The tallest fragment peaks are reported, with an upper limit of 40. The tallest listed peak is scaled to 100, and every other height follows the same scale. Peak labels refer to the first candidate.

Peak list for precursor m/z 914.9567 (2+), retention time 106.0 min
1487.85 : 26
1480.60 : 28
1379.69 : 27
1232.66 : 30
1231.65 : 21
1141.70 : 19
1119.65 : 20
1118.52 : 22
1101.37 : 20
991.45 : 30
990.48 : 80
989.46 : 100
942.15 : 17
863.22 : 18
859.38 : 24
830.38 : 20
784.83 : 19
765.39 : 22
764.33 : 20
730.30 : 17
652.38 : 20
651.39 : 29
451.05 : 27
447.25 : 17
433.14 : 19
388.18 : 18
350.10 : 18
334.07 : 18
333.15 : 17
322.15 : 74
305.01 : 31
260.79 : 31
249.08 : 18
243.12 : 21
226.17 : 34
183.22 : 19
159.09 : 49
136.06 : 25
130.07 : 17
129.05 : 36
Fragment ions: 129.05 is y1-H2O, 136.06 is imm. Y, 243.12 is y2-H2O, 260.79 is y2, 322.15 is a2, 350.10 is b2, 433.14 is b3-H2O, 447.25 is y3, 451.05 is b3, 651.39 is y5, 764.33 is y6, 989.46 is y8, 990.48 is y8 iso1, 1118.52 is y9, 1231.65 is y10
Leading candidate: WYTFLEPQLGFWNK (99%)
Modified residues: none; Calculated mass: 1827.8984 Da; Precursor mass error: +0.2 ppm; Explained intensity: 48%; Cleavages seen: 9 of 13; Observed mass: 1827.899 Da

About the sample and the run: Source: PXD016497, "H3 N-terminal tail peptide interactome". Species of origin: Xenopus laevis. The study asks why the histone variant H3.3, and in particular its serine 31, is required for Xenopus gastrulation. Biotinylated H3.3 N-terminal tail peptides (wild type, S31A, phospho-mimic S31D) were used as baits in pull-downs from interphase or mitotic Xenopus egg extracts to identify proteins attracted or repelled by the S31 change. Conditions of this sample: material: egg extract; extract: biotinylated H3.3 N-terminal tail peptide pull-down, streptavidin beads. Peptides were produced with trypsin as the protease. Measured on Orbitrap Fusion (HCD). Fragment tolerance: 0.5 m/z.